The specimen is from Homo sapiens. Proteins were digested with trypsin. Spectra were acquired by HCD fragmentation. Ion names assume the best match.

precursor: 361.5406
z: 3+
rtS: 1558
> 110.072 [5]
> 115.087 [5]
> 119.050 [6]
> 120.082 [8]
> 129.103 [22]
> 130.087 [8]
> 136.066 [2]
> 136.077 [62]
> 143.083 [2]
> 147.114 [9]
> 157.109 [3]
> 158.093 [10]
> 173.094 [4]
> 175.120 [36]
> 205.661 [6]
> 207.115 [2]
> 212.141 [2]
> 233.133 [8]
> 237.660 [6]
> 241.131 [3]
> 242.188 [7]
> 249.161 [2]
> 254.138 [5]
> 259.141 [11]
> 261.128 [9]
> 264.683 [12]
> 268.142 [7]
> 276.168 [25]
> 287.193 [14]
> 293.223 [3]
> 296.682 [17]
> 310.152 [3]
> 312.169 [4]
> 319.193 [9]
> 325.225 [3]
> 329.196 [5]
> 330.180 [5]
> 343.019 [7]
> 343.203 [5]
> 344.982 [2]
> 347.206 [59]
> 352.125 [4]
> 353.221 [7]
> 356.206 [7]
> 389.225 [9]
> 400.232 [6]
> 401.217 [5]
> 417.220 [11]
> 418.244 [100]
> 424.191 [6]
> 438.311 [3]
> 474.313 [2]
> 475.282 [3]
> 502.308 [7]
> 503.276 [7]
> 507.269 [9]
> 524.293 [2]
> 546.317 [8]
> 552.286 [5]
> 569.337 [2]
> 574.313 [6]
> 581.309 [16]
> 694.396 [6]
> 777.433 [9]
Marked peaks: [(175.120, "y1"), (276.168, "y2"), (347.206, "y3"), (418.244, "y4"), (581.309, "y5"), (694.396, "y6"), (242.188, "b2"), (389.225, "b3"), (502.308, "b4"), (157.109, "y1-H2O"), (158.093, "y1-NH3"), (259.141, "y2-NH3"), (329.196, "y3-H2O"), (330.180, "y3-NH3"), (400.232, "y4-H2O"), (401.217, "y4-NH3"), (777.433, "y7-CH4SO"), (325.225, "b3-CH4SO"), (438.311, "b4-CH4SO"), (474.313, "a4"), (115.087, "internal-AA-CO"), (143.083, "internal-AA"), (173.094, "internal-AT"), (233.133, "internal-M[Oxidation]L-CO"), (261.128, "internal-M[Oxidation]L"), (424.191, "internal-M[Oxidation]LY"), (552.286, "internal-KM[Oxidation]LY"), (136.077, "immonium Y")]
Peptide call: LKM[Oxidation]LYAATR
Confidence in the match: high
Modifications: oxidation on M3; Molecular formula: C48H83N13O13S; Matched intensity: 64%; Bond coverage: 7 of 8; Observed mass: 1081.600 Da; Order taken from the database: L1-K2